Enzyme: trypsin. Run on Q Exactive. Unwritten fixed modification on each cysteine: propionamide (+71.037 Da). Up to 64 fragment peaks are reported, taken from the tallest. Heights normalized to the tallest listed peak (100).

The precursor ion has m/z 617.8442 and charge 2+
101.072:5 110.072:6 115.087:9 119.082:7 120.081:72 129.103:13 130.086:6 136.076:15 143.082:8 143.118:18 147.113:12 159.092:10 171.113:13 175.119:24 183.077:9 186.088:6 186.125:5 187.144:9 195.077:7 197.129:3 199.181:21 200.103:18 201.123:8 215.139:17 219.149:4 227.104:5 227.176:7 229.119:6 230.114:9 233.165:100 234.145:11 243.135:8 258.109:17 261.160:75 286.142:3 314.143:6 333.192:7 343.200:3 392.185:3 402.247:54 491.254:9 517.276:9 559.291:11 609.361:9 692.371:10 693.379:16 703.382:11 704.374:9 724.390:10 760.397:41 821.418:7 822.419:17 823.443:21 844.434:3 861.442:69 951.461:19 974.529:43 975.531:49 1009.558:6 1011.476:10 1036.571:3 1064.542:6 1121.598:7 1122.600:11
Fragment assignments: [(175.119, "y1 +R"), (402.247, "y4 +GLG"), (517.276, "y5 +D"), (703.382, "y7 +SV"), (760.397, "y8 +G"), (861.442, "y9 +T"), (974.529, "y10 +I"), (1121.598, "y11 +F"), (261.160, "b2 +IF"), (233.165, "a2"), (143.118, "GL-CO internal"), (171.113, "GL internal"), (187.144, "IT-CO internal"), (197.129, "IT-H2O internal"), (215.139, "IT internal"), (286.142, "DGL internal"), (120.081, "immonium F"), (975.531, "y10+i")]
Best candidate: IFITGSVDGLGR
Posterior probability: 99%
Other candidates: nothing close
Monoisotopic mass: 1233.6717 Da; Mass error: +1.7 ppm; Intensity explained: 59%; Cleavages seen: 8 of 11; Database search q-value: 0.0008